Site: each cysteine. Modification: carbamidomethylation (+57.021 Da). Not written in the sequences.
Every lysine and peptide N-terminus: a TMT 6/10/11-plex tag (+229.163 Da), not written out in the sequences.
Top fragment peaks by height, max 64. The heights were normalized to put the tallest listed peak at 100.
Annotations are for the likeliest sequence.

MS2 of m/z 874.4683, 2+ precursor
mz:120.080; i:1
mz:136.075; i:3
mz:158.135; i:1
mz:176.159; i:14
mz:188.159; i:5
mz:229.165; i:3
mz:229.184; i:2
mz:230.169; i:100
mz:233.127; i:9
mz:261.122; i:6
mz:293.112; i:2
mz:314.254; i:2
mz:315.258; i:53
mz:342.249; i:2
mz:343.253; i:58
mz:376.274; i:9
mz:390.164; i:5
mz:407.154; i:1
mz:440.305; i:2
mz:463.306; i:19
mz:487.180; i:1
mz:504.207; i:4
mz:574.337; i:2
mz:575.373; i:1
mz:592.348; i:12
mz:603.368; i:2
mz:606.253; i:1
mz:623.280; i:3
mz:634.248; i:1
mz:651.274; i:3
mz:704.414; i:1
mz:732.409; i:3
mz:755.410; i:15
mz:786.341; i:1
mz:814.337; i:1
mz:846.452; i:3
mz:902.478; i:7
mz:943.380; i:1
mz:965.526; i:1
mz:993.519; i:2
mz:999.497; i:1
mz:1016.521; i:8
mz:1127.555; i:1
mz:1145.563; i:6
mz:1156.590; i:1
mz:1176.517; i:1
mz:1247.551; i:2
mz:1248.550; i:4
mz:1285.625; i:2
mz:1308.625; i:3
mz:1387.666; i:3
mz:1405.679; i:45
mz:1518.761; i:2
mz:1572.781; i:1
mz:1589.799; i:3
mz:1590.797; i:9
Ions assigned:
m/z 120.080: immonium F
m/z 136.075: immonium Y
m/z 230.169: intact tag
m/z 233.127: int PY-28
m/z 261.122: int PY
m/z 293.112: int YE
m/z 315.258: a1
m/z 343.253: b1
m/z 376.274: y1
m/z 390.164: int PYE
m/z 407.154: int YEN
m/z 440.305: b2
m/z 463.306: y2
m/z 504.207: int PYEN
m/z 574.337: y3-18
m/z 575.373: a3
m/z 592.348: y3
m/z 603.368: b3
m/z 651.274: int PYENF
m/z 704.414: a4
m/z 732.409: b4
m/z 755.410: y4
m/z 814.337: int PYENFY
m/z 846.452: b5
m/z 902.478: y5
m/z 965.526: a6
m/z 993.519: b6
m/z 999.497: y6-17
m/z 1016.521: y6
m/z 1127.555: y7-18
m/z 1145.563: y7
m/z 1156.590: b7
m/z 1285.625: b8
m/z 1308.625: y8
m/z 1387.666: y9-18
m/z 1405.679: y9
Leading candidate: IPYENFYESK (secure, 99%)
Modifications: only the fixed ones; Calculated monoisotopic mass: 1746.9234 Da; Error: -0.8 ppm; Explained intensity: 87%; Protein: Failed axon connections homolog (NEMVEDRAFT_v1g98829, A7RZI7); Taxon: Nematostella vectensis; Measured neutral mass: 1746.922 Da; Order taken from the database: none

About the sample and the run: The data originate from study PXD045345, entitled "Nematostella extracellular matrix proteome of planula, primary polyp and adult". This sample is of Nematostella vectensis origin. Recorded for this sample: material: decellularized mesoglea (extracellular matrix). Digestion was done with trypsin. Which instrument? Q Exactive.